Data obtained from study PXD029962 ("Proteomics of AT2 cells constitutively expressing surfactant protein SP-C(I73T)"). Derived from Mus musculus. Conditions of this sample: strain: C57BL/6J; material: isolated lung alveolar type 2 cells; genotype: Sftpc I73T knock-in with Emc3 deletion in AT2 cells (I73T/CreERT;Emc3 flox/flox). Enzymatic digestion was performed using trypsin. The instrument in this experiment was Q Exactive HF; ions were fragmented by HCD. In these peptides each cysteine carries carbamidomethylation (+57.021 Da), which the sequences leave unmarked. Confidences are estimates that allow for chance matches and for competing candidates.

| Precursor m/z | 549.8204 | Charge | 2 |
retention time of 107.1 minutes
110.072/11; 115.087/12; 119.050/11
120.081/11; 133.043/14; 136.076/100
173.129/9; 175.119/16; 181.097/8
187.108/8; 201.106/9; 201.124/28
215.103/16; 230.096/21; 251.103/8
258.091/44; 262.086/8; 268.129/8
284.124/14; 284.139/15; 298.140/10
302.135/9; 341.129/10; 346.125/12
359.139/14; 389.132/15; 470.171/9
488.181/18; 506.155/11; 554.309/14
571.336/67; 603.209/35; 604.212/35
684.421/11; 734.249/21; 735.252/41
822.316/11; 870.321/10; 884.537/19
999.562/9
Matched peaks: 175.12 y1 +R | 571.34 y4 +PWI | 684.42 y5 +I | 884.54 y7 +SL | 999.56 y8 +D | 215.10 b2 +VD | 302.14 b3 +S | 554.31 y4-NH3 | 284.12 b3-H2O | 187.11 a2
Assignment: VDSLIPWIR
Probability correct: 99%
Chemical formula: C52H83N13O13; Calculated monoisotopic mass: 1097.6233 Da; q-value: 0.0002; Protein: Microtubule-actin cross-linking factor 1, isoforms 1/2/3/4 (Macf1, Q9QXZ0); Organism: Mus musculus